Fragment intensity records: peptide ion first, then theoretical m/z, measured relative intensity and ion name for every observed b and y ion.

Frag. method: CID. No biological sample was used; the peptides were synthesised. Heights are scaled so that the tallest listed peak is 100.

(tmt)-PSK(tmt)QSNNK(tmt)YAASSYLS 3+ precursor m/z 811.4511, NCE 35
BEGIN PEAKS
386.2601 <12> b3 2+
414.2550 <6> b2
450.2894 <6> b4 2+
493.8054 <12> b5 2+
550.8268 <19> b6 2+
607.8483 <12> b7 2+
698.3356 <19> y7
723.8749 <56> y11 2+
767.3910 <100> y12 2+
771.5129 <6> b3
786.4772 <44> b8 2+
861.3989 <6> y8
868.0089 <56> b9 2+
903.5275 <62> b10 2+
939.0460 <69> b11 2+
982.5621 <25> b12 2+
1010.0492 <25> y14 2+
1026.0781 <75> b13 2+
1053.5652 <6> y15 2+
1107.6097 <81> b14 2+
1164.1517 <6> b15 2+
END PEAKS

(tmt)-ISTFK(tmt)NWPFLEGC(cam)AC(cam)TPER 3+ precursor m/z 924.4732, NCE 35
BEGIN PEAKS
343.2543 <15> b1
401.2143 <10> y3
430.2863 <6> b2
447.1838 <1> y7 2+
475.6946 <3> y8 2+
502.2620 <6> y4
518.3338 <3> b5 2+
531.3340 <7> b3
540.2159 <4> y9 2+
575.3552 <8> b6 2+
596.7579 <3> y10 2+
662.2927 <11> y5
670.2921 <4> y11 2+
678.4024 <8> b4
716.9213 <10> b8 2+
718.8185 <10> y12 2+
733.3298 <15> y6
811.8582 <4> y13 2+
868.8796 <6> y14 2+
893.3604 <32> y7
911.5188 <32> b11 2+
940.0295 <7> b12 2+
950.3818 <69> y8
1020.0449 <10> b13 2+
1035.6603 <6> b5
1047.5085 <14> y15 2+
1055.5635 <17> b14 2+
1079.4244 <41> y9
1121.0427 <7> y16 2+
1135.5787 <10> b15 2+
1149.7032 <17> b6
1171.5667 <15> y17 2+
1186.1025 <11> b16 2+
1192.5085 <28> y10
1215.0826 <35> y18 2+
1234.6290 <1> b17 2+
1299.1503 <24> b18 2+
1335.7825 <20> b7
1339.5769 <17> y11
1436.6296 <100> y12
1579.9037 <3> b9
1622.7090 <11> y13
1692.9878 <10> b10
1736.7520 <7> y14
END PEAKS

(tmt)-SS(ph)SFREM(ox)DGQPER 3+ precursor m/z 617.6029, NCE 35
BEGIN PEAKS
175.1190 <2> y1
317.2022 <2> b1
401.2143 <11> y3
424.6820 <1> y7 2+
437.7047 <14> b5 2+
484.2006 <7> b2
489.2033 <2> y8 2+
502.2260 <7> b6 2+
529.2729 <2> y4
567.2538 <18> y9 2+
571.2326 <2> b3
575.7437 <13> b7 2+
586.2944 <100> y5
633.2572 <40> b8 2+
640.7880 <7> y10 2+
661.7679 <2> b9 2+
684.3041 <53> y11 2+
701.3213 <7> y6
718.3010 <6> b4
725.7972 <21> b10 2+
767.8032 <6> y12 2+
774.3236 <2> b11 2+
838.8449 <11> b12 2+
848.3567 <6> y7
977.3993 <6> y8
END PEAKS

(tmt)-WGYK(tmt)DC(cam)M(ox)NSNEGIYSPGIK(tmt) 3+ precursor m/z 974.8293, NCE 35
BEGIN PEAKS
376.2757 <21> y1
546.3813 <14> y3
554.8132 <57> b5 2+
643.4340 <100> y4
730.4661 <57> y5
765.3677 <7> b8 2+
865.9052 <21> b10 2+
893.5294 <79> y6
930.4265 <64> b11 2+
958.9372 <29> b12 2+
965.4478 <14> y15 2+
993.5922 <7> b4
1006.6135 <14> y7
1015.4792 <36> b13 2+
1063.6349 <43> y8
1097.0109 <50> b14 2+
1108.6191 <57> b5
1140.5270 <71> b15 2+
1192.6775 <7> y9
1217.5641 <7> b17 2+
1254.1191 <7> y18 2+
1274.1061 <14> b18 2+
1306.7205 <14> y10
END PEAKS